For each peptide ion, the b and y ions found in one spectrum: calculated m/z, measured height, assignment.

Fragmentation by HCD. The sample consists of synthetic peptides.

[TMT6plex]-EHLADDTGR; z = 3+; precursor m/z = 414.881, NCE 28
175.119 <10> (y1)
232.140 <2> (y2)
248.639 <27> (b2++)
305.182 <26> (b3++)
333.188 <20> (y3)
340.700 <14> (b4++)
359.213 <13> (b1)
374.185 <3> (y7++)
398.214 <8> (b5++)
442.715 <15> (y8++)
448.215 <17> (y4)
455.727 <6> (b6++)
496.272 <100> (b2)
563.242 <44> (y5)
634.279 <57> (y6)
747.363 <6> (y7)

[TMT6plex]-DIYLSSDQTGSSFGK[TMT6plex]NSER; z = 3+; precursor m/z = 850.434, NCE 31
175.119 <57> (y1)
345.197 <54> (b1)
391.194 <4> (y3)
458.281 <30> (b2)
460.262 <4> (y6++)
577.312 <6> (y8++)
620.828 <8> (y9++)
621.345 <38> (b3)
649.339 <14> (y10++)
734.429 <37> (b4)
763.892 <100> (y12++)
821.461 <27> (b5)
864.921 <10> (y14++)
908.437 <37> (y15++)
919.516 <10> (y6)
964.979 <18> (y16++)
1023.033 <9> (b15++)
1023.520 <88> (b7)
1046.511 <34> (y17++)
1066.584 <9> (y7)
1103.053 <28> (y18++)
1123.571 <10> (b17++)
1151.578 <18> (b8)
1153.616 <12> (y8)
1188.092 <43> (b18++)
1297.670 <13> (y10)
1398.718 <7> (y11)

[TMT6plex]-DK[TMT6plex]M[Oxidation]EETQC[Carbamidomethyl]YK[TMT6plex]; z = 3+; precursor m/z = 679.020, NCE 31
345.197 <59> (b1)
350.189 <9> (y3++)
351.731 <13> (b2++)
376.276 <53> (y1)
414.218 <6> (y4++)
425.249 <10> (b3++)
464.742 <5> (y5++)
489.770 <43> (b4++)
539.339 <76> (y2)
554.291 <78> (b5++)
604.815 <56> (b6++)
668.845 <69> (b7++)
699.370 <100> (y3)
702.455 <6> (b2)
748.860 <60> (b8++)
827.428 <47> (y4)
830.392 <23> (b9++)
845.931 <58> (y9++)
928.476 <73> (y5)
1057.519 <34> (y6)
1107.576 <11> (b5)
1186.561 <8> (y7)

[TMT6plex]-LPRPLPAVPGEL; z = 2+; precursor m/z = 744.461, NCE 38
132.102 <5> (y1)
261.145 <6> (y2)
318.166 <10> (y3)
343.254 <28> (b1)
415.219 <100> (y4)
452.303 <8> (b6++)
487.821 <51> (b7++)
514.287 <4> (y5)
537.355 <48> (b8++)
585.882 <10> (b9++)
596.408 <6> (b3)
614.392 <16> (b10++)
678.914 <25> (b11++)
682.377 <2> (y7)
806.545 <5> (b5)
974.635 <24> (b7)
1073.703 <49> (b8)
1145.668 <21> (y11)
1227.777 <2> (b10)
1356.820 <1> (b11)

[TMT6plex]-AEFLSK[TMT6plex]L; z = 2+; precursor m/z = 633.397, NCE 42
301.207 <55> (b1)
430.250 <100> (b2)
489.360 <27> (y2)
567.850 <8> (b6++)
576.392 <51> (y3)
577.318 <70> (b3)
689.476 <20> (y4)
690.402 <38> (b4)
777.434 <20> (b5)
836.544 <13> (y5)
965.587 <11> (y6)

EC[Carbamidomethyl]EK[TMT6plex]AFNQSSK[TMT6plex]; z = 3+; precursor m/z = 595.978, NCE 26
290.081 <8> (b2)
339.703 <8> (y4++)
376.276 <23> (y1)
388.694 <10> (b4++)
396.724 <13> (y5++)
424.213 <23> (b5++)
463.308 <61> (y2)
470.258 <7> (y6++)
497.747 <28> (b6++)
550.340 <100> (y3)
554.768 <15> (b7++)
618.798 <25> (b8++)
662.314 <8> (b9++)
678.398 <43> (y4)
684.406 <8> (y8++)
748.927 <14> (y9++)
792.441 <73> (y5)
847.418 <17> (b5)
939.510 <16> (y6)
994.487 <19> (b6)
1108.529 <5> (b7)

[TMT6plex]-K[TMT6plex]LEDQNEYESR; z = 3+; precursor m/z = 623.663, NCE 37
175.119 <25> (y1)
262.151 <64> (y2)
294.218 <11> (b1++)
350.760 <9> (b2++)
391.194 <3> (y3)
415.281 <23> (b3++)
472.794 <100> (b4++)
536.824 <20> (b5++)
554.257 <21> (y4)
587.428 <4> (b1)
593.845 <37> (b6++)
658.367 <75> (b7++)
683.299 <7> (y5)
739.898 <27> (b8++)
797.342 <10> (y6)
804.419 <35> (b9++)
829.555 <1> (b3)
847.935 <20> (b10++)
925.401 <36> (y7)
944.582 <5> (b4)
1040.428 <13> (y8)
1169.471 <7> (y9)
1186.683 <1> (b6)
1282.555 <10> (y10)
1315.726 <2> (b7)

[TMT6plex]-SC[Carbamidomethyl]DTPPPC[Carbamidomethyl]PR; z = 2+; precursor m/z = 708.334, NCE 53
175.119 <19> (y1)
272.172 <26> (y2)
317.202 <19> (b1)
477.233 <17> (b2)
529.255 <10> (y4)
592.260 <100> (b3)
626.308 <18> (y5)
693.307 <39> (b4)
723.361 <15> (y6)
824.408 <7> (y7)

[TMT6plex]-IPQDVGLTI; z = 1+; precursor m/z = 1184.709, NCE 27
343.254 <55> (b1)
440.307 <2> (b2)
502.324 <1> (y5)
568.366 <9> (b3)
683.393 <52> (b4)
782.461 <32> (b5)
839.482 <12> (b6)
842.462 <100> (y8)
952.567 <33> (b7)
1053.614 <21> (b8)